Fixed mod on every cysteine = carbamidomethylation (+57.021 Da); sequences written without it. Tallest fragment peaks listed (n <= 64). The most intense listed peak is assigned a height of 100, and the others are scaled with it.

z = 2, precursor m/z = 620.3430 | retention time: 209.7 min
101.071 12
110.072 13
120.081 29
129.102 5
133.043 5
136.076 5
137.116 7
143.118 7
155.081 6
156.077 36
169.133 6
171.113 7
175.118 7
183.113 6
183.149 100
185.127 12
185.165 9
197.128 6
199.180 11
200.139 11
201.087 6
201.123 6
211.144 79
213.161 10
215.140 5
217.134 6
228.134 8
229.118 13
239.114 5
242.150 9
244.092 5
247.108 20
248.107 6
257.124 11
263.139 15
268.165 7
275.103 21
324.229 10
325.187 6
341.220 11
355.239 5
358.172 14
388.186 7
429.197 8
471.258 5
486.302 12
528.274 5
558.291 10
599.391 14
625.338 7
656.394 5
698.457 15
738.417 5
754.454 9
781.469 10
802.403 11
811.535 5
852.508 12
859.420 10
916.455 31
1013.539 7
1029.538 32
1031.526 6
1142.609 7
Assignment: PLLGGPFSLTTH [confident, 99%]
Mods: none
Monoisotopic mass: 1238.6659 Da
Backbone bonds with an ion: 10 of 11
Protein: Protein SCO1 homolog, mitochondrial (SCO1, O75880)
Neutral mass: 1238.671 Da
Matched peaks: 110.072 -> imm. H, 120.081 -> imm. F, 143.118 -> internal-LG-CO, 155.081 -> internal-GP, 156.077 -> y1, 171.113 -> internal-LG, 183.113 -> internal-SL-H2O, 183.149 -> a2, 197.128 -> internal-LT-H2O, 201.123 -> internal-SL, 211.144 -> b2, 215.140 -> internal-LT, 228.134 -> internal-LGG, 239.114 -> y2-H2O, 257.124 -> y2, 324.229 -> b3, 325.187 -> internal-LGGP, 341.220 -> internal-LLGG, 358.172 -> y3, 471.258 -> y4, 558.291 -> y5, 802.403 -> y7, 859.420 -> y8, 916.455 -> y9, 1029.538 -> y10, 1142.609 -> y11

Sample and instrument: Sample organism: Homo sapiens. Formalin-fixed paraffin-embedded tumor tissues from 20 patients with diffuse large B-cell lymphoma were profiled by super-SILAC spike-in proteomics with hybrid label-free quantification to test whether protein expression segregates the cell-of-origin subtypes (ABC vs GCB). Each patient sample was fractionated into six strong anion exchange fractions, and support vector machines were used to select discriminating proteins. Conditions of this sample: material: formalin-fixed paraffin-embedded tumor tissue; clinical group: diffuse large B-cell lymphoma; mixed: patient tumor and super-SILAC cell line standard; extract: tryptic peptides, strong anion exchange fractionation. Fragment ions were generated by HCD.